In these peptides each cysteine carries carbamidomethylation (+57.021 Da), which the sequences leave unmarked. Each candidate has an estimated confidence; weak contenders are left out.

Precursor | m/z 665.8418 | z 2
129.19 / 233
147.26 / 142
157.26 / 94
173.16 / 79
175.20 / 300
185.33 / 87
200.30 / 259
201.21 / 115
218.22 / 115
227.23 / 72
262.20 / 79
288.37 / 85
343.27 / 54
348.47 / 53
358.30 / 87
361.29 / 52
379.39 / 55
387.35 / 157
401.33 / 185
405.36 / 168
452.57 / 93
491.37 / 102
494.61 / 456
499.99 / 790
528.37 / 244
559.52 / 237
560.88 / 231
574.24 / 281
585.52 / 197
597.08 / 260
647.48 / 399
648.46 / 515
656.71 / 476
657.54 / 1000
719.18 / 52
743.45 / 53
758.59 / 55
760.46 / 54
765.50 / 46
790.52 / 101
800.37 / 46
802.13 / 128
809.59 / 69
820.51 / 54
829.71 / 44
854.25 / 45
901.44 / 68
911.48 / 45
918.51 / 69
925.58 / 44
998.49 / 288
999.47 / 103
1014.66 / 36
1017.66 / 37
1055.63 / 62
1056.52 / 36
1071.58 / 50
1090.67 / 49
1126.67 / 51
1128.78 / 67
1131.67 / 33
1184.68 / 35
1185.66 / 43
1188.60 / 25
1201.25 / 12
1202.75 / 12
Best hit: QFHQALDSSVAK (prob. 99%)
Precursor mass error: +1.0 ppm
Fragment ions: 147.26 -> y1+ +K, 218.22 -> y2+ +A, 491.37 -> y5+ +SSV, 790.52 -> y8+ +ALD, 918.51 -> y9+ +Q, 1055.63 -> y10+ +H, 528.37 -> y10++, 1202.75 -> y11+ +F, 1014.66 -> b9+, 129.19 -> y1-H2O+, 200.30 -> y2-H2O+, 901.44 -> y9-NH3+, 1185.66 -> y11-NH3+, 656.71 -> precursor-H2O++, 1056.52 -> y10+ 13C

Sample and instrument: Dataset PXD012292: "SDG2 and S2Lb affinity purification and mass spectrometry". Sample: Arabidopsis thaliana. Experimental condition: material: seedlings; time: 10 days old. Digested with trypsin. Data were collected on Orbitrap Fusion. Low-resolution MS/MS; allow 0.5 m/z on fragment masses.